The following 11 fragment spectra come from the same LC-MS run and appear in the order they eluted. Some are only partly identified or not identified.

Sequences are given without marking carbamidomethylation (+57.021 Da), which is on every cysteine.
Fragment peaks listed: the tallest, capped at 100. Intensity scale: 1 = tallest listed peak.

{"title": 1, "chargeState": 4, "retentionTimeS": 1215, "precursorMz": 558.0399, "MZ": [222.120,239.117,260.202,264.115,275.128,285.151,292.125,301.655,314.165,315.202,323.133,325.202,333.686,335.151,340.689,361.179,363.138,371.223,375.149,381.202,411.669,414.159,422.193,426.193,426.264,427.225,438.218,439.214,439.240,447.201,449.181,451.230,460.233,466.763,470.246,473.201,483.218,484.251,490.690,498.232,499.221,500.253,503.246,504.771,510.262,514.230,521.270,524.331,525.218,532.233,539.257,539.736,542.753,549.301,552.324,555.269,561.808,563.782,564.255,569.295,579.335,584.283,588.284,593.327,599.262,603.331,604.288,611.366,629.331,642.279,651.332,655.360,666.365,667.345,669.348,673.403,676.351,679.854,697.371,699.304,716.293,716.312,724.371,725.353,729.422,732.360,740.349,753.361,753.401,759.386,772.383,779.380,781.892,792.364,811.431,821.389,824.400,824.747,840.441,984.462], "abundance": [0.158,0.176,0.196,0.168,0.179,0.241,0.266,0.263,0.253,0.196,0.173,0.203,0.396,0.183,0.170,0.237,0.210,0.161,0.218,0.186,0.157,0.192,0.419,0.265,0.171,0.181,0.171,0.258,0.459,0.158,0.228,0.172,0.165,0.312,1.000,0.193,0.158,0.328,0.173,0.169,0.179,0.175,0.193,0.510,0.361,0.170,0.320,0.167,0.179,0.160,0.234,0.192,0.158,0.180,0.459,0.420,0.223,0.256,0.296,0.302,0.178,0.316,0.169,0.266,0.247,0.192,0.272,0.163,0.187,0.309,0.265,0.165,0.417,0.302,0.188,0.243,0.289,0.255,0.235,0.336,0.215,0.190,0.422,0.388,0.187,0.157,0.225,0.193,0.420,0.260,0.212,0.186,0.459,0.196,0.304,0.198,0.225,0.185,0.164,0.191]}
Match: RPAGGLN[Deamidated]GFGSHRPASPVTHGR
Certainty: 75%
Precursor neutral mass: 2228.130 Da
Peak labels:
470.246	y4
666.365	y6
333.686	y6^2
753.401	y7
679.854	y13^2
781.892	y15^2
325.202	b3
439.240	b5
552.324	b6
667.345	b7
724.371	b8
524.331	a6
438.218	int GSHR

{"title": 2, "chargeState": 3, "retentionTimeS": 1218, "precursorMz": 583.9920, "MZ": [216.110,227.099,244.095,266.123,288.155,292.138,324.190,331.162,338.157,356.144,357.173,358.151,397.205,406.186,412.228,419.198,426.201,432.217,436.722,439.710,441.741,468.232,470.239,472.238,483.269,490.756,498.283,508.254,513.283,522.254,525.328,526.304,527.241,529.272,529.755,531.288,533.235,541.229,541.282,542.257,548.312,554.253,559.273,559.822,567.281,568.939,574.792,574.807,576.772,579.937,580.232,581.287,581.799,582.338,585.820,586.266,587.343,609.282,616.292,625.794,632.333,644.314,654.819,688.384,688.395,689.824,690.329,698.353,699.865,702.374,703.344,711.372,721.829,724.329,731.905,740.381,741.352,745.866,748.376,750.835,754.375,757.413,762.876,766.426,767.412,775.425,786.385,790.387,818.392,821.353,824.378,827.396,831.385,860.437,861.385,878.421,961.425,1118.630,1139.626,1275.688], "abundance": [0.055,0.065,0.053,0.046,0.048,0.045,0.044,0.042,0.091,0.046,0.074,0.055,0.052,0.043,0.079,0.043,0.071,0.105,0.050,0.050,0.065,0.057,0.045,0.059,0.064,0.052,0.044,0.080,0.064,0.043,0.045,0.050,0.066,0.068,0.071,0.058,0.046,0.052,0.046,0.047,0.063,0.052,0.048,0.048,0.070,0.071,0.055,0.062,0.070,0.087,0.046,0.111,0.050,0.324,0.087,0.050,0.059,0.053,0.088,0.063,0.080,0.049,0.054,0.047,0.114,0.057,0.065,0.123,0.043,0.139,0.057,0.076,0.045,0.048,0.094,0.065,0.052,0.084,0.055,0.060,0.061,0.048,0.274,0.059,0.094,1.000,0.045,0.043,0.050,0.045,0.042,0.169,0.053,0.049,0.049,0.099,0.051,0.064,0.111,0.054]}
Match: SLSSTRPPQTLVAHQK
Certainty: 90%
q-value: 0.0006; Precursor neutral mass: 1748.954 Da; Stretches of unproven order: S1-L2, T5-R6, P7-L11, H14-K16
Peak labels:
412.228	y3
483.269	y4
582.338	y5
1118.630	y10
559.822	y10^2
688.395	y12^2
731.905	y13^2
775.425	y14^2
288.155	b3
632.333	b6
766.426	y14-H2O^2
357.173	b4-H2O
711.372	b7-H2O
432.217	int SSTR

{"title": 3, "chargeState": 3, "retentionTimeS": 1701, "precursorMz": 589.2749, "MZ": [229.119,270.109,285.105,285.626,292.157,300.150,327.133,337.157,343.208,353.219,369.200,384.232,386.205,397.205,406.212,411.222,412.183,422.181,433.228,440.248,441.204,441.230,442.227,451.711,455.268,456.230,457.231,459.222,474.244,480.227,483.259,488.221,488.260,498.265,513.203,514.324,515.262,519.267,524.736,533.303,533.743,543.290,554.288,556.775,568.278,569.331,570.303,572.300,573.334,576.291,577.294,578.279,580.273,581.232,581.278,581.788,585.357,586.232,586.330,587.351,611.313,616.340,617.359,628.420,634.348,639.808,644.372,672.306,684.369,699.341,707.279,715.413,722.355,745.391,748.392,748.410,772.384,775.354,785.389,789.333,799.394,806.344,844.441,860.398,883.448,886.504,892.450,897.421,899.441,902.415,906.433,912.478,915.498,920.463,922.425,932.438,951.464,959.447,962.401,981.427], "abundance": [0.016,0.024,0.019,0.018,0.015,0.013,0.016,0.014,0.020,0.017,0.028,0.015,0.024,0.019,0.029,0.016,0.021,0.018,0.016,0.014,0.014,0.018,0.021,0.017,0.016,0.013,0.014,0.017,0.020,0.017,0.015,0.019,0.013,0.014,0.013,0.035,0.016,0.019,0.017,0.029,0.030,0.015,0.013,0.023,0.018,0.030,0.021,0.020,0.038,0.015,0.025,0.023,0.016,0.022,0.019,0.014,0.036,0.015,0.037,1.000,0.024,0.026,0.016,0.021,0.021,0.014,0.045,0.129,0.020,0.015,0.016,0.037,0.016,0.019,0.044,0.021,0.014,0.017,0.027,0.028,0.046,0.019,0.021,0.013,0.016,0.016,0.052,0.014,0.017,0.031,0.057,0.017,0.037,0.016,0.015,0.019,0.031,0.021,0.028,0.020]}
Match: SDFHGYVSSISESHGR with an M+1 precursor
Certainty: 55%
Precursor neutral mass: 1764.803 Da (M+1 peak)
Peak labels:
369.200	y3
456.230	y4
672.306	y6
785.389	y7
959.447	y9
480.227	y9^2
639.808	y12^2
707.279	b6
806.344	b7
962.401	b9-H2O

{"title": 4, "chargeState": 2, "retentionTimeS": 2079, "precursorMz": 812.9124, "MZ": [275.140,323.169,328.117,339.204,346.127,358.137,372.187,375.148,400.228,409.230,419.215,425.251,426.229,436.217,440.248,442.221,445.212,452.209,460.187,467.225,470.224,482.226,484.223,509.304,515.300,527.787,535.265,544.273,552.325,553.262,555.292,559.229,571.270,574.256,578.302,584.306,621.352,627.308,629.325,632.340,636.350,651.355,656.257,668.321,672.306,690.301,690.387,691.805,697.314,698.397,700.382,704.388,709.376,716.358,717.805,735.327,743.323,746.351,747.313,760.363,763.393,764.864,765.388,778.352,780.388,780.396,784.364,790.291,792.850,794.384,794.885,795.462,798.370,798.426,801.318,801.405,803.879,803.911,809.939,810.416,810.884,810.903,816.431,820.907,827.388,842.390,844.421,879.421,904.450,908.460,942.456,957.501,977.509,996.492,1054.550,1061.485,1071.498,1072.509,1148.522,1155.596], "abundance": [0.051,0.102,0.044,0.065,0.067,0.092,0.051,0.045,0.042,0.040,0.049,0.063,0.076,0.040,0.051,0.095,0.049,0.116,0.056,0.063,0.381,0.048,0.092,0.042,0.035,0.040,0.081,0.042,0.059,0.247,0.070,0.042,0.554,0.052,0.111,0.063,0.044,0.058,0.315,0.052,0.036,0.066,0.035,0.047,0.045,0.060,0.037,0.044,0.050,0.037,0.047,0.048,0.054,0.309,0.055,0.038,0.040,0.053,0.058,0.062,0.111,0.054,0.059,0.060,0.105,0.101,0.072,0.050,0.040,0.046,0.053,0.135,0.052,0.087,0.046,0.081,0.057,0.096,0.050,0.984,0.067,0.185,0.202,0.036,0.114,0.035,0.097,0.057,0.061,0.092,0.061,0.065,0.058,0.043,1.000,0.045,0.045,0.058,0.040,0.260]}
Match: [Delta:H(2)C(2)]-LGSGETPLQSPEQQK
Certainty: 40%
Precursor neutral mass: 1623.810 Da
Peak labels:
629.325	y5
716.358	y6
844.421	y7
957.501	y8
1054.550	y9
527.787	y9^2
1155.596	y10
578.302	y10^2
470.224	b5
571.270	b6
668.321	b7
996.492	b10
827.388	y7-NH3
323.169	b4-H2O
452.209	b5-H2O
553.262	b6-H2O
763.393	b8-H2O
803.911	p-H2O^2
339.204	int PLQ
375.148	int SGET
440.248	int TPLQ

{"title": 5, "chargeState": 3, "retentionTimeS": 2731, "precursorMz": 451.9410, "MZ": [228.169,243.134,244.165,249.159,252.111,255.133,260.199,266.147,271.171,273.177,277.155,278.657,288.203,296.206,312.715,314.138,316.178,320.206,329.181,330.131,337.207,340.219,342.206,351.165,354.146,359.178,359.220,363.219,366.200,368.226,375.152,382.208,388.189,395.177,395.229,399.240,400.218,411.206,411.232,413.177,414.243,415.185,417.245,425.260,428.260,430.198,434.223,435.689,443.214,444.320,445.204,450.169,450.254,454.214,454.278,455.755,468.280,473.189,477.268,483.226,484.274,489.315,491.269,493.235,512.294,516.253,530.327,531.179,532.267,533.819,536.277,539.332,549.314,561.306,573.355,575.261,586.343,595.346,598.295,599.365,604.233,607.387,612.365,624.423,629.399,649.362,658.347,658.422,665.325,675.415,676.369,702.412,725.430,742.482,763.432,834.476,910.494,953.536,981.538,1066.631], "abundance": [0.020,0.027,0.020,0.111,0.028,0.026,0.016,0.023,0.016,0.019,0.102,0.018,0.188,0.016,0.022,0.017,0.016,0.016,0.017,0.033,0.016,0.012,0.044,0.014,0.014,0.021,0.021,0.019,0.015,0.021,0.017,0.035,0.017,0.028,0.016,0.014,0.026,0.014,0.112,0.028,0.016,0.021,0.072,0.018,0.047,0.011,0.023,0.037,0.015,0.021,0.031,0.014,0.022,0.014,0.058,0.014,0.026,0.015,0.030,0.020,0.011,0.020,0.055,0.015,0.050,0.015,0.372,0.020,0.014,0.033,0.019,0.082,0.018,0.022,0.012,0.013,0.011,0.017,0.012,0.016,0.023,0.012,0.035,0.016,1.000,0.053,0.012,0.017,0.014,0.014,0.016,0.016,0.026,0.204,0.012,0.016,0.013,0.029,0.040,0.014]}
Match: [Delta:H(2)C(2)]-RLDKLEEAIIK
Certainty: 25%
Precursor neutral mass: 1352.801 Da
Peak labels:
260.199	y2
444.320	y4
573.355	y5
702.412	y6
586.343	y10^2
296.206	b2
411.232	b3
539.332	b4
910.494	b7
455.755	b7^2
981.538	b8
491.269	b8^2
399.240	y7-H2O^2
763.432	b6-H2O
595.346	b10-H2O^2
953.536	a8

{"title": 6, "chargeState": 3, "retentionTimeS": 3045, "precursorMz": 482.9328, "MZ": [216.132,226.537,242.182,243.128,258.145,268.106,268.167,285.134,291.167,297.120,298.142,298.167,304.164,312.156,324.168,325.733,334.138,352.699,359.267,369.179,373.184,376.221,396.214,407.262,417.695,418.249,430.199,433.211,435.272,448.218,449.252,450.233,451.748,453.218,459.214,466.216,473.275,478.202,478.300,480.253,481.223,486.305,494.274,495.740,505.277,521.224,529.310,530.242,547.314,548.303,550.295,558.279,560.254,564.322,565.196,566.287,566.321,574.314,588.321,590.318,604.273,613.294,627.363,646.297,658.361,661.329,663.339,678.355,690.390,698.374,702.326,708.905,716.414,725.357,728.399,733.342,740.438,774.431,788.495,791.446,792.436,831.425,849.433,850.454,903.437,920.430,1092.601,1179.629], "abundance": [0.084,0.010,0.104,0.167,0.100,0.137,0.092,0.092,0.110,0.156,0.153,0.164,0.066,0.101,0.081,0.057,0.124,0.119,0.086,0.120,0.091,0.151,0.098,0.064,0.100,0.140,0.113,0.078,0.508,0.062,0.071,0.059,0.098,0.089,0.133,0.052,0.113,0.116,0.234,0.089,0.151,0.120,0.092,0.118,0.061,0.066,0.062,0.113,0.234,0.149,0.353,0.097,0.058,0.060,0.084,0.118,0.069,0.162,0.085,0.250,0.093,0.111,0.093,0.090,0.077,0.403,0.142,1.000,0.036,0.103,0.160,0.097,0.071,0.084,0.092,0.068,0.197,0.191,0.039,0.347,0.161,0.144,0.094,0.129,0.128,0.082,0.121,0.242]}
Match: PAVSEELKDAFLK
Certainty: 35%
Precursor neutral mass: 1445.777 Da
Peak labels:
407.262	y3
478.300	y4
1092.601	y9
1179.629	y10
590.318	y10^2
268.167	b3
613.294	b6
352.699	y6-NH3^2
473.275	y8-H2O^2

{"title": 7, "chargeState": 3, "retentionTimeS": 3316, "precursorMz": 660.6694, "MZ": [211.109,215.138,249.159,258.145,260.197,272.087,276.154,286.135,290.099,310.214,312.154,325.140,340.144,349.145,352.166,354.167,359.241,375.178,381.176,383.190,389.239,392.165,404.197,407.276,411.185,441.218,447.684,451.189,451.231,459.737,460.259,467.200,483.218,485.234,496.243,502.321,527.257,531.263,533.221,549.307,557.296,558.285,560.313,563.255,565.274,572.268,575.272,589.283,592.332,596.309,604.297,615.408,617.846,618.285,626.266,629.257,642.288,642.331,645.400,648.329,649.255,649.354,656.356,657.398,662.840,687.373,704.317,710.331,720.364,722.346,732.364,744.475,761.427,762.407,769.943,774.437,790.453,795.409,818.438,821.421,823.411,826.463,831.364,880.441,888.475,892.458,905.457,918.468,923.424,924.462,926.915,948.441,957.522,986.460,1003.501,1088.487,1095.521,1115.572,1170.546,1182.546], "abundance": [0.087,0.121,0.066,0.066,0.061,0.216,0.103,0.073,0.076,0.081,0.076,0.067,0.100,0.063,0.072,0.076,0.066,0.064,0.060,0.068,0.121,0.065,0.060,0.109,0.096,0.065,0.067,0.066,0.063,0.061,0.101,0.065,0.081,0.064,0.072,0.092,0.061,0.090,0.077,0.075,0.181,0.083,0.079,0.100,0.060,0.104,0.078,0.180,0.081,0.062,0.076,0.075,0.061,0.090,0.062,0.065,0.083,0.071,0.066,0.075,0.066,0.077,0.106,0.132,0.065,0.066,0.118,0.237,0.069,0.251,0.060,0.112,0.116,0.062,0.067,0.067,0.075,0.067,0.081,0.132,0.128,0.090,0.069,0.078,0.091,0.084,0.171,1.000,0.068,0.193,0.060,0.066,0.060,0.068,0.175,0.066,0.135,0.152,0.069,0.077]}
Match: ELFDYQHNM[Oxidation]GLLLIEK with an M+1 precursor
Certainty: 90%
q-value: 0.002; Precursor neutral mass: 1978.986 Da (M+1 peak); Stretches of unproven order: E1-F3, D4-Y5, N8-G10, E15-K16
Peak labels:
276.154	y2
389.239	y3
502.321	y4
615.408	y5
592.332	y10^2
656.356	y11^2
795.409	y13^2
467.200	b7^2
626.266	b10^2
258.145	y2-H2O
215.138	a2

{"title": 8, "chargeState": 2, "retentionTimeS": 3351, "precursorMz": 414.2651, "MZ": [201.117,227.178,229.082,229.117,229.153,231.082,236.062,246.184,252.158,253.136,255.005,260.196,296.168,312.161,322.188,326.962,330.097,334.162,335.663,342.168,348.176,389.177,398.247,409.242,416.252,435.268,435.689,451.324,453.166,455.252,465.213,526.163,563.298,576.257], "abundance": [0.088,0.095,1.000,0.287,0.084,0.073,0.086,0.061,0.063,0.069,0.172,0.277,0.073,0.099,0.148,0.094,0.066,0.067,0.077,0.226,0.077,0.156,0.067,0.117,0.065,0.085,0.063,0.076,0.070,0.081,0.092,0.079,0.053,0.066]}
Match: [Delta:H(2)C(2)]-SDLLILK
Certainty: 85%
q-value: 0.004; Precursor neutral mass: 826.516 Da; Stretches of unproven order: S1-D2, L6-K7
Peak labels:
260.196	y2
229.082	b2
342.168	b3
455.252	b4

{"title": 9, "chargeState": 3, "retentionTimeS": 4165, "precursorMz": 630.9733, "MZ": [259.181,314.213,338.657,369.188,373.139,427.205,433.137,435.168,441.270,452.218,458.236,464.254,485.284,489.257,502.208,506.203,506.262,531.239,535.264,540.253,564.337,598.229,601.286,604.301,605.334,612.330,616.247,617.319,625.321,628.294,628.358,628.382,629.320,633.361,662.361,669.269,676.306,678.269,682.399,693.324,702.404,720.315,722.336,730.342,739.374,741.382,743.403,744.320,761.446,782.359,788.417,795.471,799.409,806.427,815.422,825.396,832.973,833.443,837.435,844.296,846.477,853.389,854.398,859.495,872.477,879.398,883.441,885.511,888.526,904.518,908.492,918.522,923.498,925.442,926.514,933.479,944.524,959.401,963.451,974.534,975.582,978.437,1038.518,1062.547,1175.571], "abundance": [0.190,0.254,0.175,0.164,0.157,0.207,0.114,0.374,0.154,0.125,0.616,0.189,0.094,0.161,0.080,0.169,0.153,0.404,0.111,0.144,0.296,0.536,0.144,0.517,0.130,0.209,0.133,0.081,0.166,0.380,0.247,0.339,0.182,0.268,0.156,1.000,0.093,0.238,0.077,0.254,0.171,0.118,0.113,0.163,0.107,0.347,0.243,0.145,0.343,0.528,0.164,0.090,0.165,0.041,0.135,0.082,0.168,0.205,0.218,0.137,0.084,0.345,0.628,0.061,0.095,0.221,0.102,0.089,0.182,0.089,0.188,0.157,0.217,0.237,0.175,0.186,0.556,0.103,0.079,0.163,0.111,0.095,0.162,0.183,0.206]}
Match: [Delta:H(2)C(2)]-YGGMYALALAYSGTANNK
Certainty: 40%
Precursor neutral mass: 1889.898 Da
Peak labels:
604.301	y6
854.398	y8
925.442	y9
1038.518	y10
435.168	b4
598.229	b5
669.269	b6
782.359	b7
853.389	b8
825.396	a8

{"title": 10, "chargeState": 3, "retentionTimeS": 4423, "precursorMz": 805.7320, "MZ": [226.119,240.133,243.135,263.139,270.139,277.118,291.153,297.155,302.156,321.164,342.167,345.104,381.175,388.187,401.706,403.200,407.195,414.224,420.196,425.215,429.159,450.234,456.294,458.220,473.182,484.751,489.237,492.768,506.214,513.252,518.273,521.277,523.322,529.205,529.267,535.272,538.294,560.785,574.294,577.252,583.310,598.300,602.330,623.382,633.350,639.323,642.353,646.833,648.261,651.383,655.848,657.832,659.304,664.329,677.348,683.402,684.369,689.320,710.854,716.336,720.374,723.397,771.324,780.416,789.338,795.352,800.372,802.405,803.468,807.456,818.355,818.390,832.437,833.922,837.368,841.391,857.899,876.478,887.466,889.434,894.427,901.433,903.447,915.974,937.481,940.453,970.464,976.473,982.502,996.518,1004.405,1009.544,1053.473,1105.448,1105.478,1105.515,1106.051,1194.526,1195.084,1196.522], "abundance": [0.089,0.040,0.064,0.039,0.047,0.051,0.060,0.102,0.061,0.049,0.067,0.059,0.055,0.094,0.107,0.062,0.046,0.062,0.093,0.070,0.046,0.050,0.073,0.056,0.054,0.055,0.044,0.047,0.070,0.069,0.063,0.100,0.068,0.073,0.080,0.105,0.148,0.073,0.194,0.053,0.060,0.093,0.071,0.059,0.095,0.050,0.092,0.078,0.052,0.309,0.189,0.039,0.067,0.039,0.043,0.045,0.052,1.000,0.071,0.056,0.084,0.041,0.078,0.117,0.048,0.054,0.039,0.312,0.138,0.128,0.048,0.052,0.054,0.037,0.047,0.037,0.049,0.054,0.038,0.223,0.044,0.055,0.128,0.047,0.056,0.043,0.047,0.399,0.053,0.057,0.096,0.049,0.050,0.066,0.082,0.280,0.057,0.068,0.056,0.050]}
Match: GAPAQLIEAMNTLESSIN[Deamidated]GNLDR
Certainty: 99%
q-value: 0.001; Precursor neutral mass: 2414.174 Da; Stretches of unproven order: G1-P3, A9-M10, N11-L13, G19-R23
Peak labels:
574.294	y5
689.320	y6
802.405	y7
401.706	y7^2
889.434	y8
976.473	y9
1105.515	y10
818.390	y15^2
226.119	b3
297.155	b4
425.215	b5
538.294	b6
651.383	b7
780.416	b8
982.502	b10
521.277	b6-NH3
240.133	int APA
243.135	int IE
523.322	int PAQLI

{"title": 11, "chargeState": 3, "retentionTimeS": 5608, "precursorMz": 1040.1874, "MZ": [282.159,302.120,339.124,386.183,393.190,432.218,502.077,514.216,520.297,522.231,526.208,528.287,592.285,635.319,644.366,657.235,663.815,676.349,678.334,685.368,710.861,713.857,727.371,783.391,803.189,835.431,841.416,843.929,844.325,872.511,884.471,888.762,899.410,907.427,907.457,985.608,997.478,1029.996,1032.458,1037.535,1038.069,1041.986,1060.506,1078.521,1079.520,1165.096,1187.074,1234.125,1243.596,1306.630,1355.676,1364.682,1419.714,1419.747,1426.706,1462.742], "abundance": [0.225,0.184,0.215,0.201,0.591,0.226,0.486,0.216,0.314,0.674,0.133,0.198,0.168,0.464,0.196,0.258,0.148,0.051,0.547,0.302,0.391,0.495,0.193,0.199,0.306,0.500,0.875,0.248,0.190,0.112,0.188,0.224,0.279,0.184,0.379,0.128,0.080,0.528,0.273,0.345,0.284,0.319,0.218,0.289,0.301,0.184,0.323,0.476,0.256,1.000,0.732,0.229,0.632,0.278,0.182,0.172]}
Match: no reliable match
Precursor neutral mass: 3117.540 Da

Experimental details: The sample was taken from Arabidopsis thaliana. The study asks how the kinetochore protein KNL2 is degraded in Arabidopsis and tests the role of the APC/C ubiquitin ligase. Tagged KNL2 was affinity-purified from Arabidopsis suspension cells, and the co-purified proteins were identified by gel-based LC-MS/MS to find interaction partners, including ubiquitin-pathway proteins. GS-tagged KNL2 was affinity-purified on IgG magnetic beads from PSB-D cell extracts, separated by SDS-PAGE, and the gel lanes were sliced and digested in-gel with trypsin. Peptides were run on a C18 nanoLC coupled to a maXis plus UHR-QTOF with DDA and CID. The sample: extract: IgG bead affinity purification, in-gel tryptic digest. The digest was prepared with trypsin. These spectra were measured on maXis.